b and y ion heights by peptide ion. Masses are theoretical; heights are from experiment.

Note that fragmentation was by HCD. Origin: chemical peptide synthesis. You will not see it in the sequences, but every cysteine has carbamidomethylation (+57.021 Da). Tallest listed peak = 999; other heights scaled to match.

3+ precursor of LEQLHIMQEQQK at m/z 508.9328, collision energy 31
147.11 150 y1
243.13 380 b2
275.17 130 y2
311.17 60 b5 2+
371.19 100 b3
403.23 70 y3
521.26 679 y8 2+
532.27 180 y4
561.78 20 b9 2+
577.80 270 y9 2+
621.34 280 b5
641.83 350 y10 2+
660.33 300 y5
689.84 20 b11 2+
706.35 999 y11 2+
791.37 869 y6
865.46 30 b7
904.46 519 y7
1041.51 340 y8
1154.60 90 y9

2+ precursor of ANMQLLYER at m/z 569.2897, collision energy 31
175.12 220 y1
186.09 559 b2
304.16 110 y2
317.13 180 b3
445.19 50 b4
467.22 480 y3
476.75 30 y7 2+
558.27 40 b5
580.31 739 y4
693.39 999 y5
821.45 629 y6
952.49 460 y7
1066.54 10 y8

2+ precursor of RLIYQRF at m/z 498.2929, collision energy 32
166.09 379 y1
270.19 121 b2
383.28 758 b3
415.75 740 b6 2+
546.34 879 b4
613.31 379 y4
674.40 810 b5
726.39 706 y5
839.48 999 y6

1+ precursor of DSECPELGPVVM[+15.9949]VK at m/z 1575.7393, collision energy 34
332.11 103 b3
393.22 436 y3
492.14 368 b4
492.29 471 y4
589.19 80 b5
688.41 666 y6
718.23 448 b6
745.43 999 y7
831.32 551 b7
858.51 356 y8
888.34 390 b8
1084.61 321 y10

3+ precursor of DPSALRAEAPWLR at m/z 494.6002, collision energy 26
175.12 90 y1
213.09 150 b2
286.17 180 y4 2+
288.20 40 y2
420.71 50 b8 2+
474.28 30 y3
556.32 240 y9 2+
571.34 200 y4
591.84 350 y10 2+
597.80 60 b11 2+
635.36 999 y11 2+
642.37 60 y5
683.88 80 y12 2+
771.41 70 y6
842.45 40 y7
911.46 40 b9

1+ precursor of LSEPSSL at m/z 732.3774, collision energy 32
201.12 160 b2
219.13 140 y2
306.17 130 y3
330.17 20 b3
403.22 999 y4
427.22 20 b4
514.25 40 b5
532.26 40 y5
601.28 20 b6

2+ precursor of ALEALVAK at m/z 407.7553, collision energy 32
147.11 170 y1
185.13 480 b2
218.15 529 y2
314.17 589 b3
317.22 370 y3
372.24 10 y7 2+
385.21 40 b4
430.30 140 y4
501.34 440 y5
630.38 999 y6
743.47 100 y7

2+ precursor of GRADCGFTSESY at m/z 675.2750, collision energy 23
182.08 320 y1
214.13 20 b2
269.11 849 y2
382.66 30 b7 2+
398.16 60 y3
400.19 50 b4
433.18 90 b8 2+
476.70 70 b9 2+
485.19 90 y4
541.22 190 b10 2+
560.22 60 b5
584.74 410 b11 2+
586.24 120 y5
617.25 60 b6
764.31 460 b7
790.33 10 y7
865.36 470 b8
950.36 20 y8
952.39 250 b9
1081.44 999 b10
1168.47 280 b11

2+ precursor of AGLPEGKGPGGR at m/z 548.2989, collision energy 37
129.07 20 b2
175.12 40 y1
232.14 20 y2
242.15 50 b3
314.68 70 y7 2+
379.20 80 y8 2+
386.21 120 y4
427.73 999 y9 2+
443.24 430 y5
484.27 40 y10 2+
512.78 20 y11 2+
571.33 80 y6
628.35 589 y7
757.40 270 y8
854.45 739 y9

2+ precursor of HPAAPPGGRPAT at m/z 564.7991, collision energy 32
235.12 779 b2
306.16 90 b3
328.18 70 y7 2+
376.71 639 y8 2+
377.19 300 b4
412.22 120 y9 2+
421.23 30 b9 2+
474.25 10 b5
496.27 260 y11 2+
505.27 60 b11 2+
558.30 30 y6
655.35 270 y7
752.40 999 y8
823.44 569 y9
894.48 779 y10
991.53 470 y11

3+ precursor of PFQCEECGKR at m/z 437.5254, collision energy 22
175.12 40 y1
245.13 190 b2
260.64 120 y4 2+
325.16 100 y5 2+
360.24 110 y3
373.19 90 b3
389.68 20 y6 2+
469.69 260 y7 2+
520.27 170 y4
533.22 60 b4
533.72 689 y8 2+
607.26 999 y9 2+
649.31 60 y5
662.26 90 b5
778.35 30 y6
791.30 40 b6
938.38 40 y7

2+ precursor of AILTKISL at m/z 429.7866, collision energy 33
132.10 130 y1
185.13 999 b2
219.13 200 y2
298.21 50 b3
332.22 100 y3
337.73 40 y6 2+
399.26 60 b4
460.31 579 y4
527.36 20 b5
561.36 909 y5
640.44 30 b6
674.44 809 y6
727.47 30 b7
787.53 20 y7

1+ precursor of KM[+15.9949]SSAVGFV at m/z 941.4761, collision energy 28
276.14 120 b2
322.18 50 y3
363.17 100 b3
421.24 70 y4
450.20 90 b4
521.24 370 b5
620.31 999 b6
677.33 190 b7
824.40 639 b8